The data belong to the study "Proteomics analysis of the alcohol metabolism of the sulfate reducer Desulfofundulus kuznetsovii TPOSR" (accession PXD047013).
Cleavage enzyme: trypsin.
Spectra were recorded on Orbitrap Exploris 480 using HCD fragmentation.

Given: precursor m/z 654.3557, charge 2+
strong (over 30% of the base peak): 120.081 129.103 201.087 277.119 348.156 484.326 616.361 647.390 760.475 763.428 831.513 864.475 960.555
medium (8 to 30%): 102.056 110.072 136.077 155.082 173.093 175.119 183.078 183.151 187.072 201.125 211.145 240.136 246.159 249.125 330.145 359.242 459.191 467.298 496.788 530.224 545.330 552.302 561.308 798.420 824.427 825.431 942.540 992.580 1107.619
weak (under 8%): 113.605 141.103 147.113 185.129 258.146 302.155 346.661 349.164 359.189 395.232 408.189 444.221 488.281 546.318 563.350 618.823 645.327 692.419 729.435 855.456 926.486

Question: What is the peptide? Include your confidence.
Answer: EAFEALYPLVR [99%]

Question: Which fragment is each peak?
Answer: 102.06 -> a1 | 120.08 -> imm F | 136.08 -> imm Y | 173.09 -> a2 | 175.12 -> y1 | 183.08 -> b2-H2O | 183.15 -> int(PL-CO) | 185.13 -> int(AL) | 201.09 -> b2 | 211.15 -> int(PL) | 249.13 -> int(FE-CO) | 277.12 -> int(FE) | 330.15 -> b3-H2O | 348.16 -> b3 | 459.19 -> b4-H2O | 467.30 -> y4-NH3 | 484.33 -> y4 | 530.22 -> b5-H2O | 647.39 -> y5 | 760.48 -> y6 | 831.51 -> y7 | 942.54 -> y8-H2O | 960.56 -> y8 | 1107.62 -> y9